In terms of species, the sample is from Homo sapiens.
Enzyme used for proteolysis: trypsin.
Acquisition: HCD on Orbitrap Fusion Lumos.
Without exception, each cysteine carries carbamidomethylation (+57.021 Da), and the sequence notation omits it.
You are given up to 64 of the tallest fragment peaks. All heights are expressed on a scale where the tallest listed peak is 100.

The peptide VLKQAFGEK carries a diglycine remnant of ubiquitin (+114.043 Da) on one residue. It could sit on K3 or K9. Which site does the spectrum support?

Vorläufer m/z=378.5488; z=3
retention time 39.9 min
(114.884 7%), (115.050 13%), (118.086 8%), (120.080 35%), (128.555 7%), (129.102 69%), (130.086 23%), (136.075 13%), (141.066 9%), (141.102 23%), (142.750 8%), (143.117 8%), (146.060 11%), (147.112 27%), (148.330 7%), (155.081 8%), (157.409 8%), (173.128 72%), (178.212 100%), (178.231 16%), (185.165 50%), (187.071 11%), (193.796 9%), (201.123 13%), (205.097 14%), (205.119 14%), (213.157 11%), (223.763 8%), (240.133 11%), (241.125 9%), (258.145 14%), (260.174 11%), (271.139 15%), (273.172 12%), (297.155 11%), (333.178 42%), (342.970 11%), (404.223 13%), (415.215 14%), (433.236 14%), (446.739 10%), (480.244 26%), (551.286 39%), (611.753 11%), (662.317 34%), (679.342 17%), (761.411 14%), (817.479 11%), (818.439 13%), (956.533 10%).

The site that agrees with y1 at 147.112, y3 at 333.178 and y5 at 551.286 is K3 and not K9. The site turns out to be K3: VLK(+114.04)QAFGEK.

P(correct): 0.99
Explained peaks:
120.08 imm. F
129.10 y1-H2O
130.09 y1-NH3
147.11 y1
185.17 a2
213.16 b2
258.15 y2-H2O
333.18 y3
480.24 y4
551.29 y5
662.32 y6-NH3
679.34 y6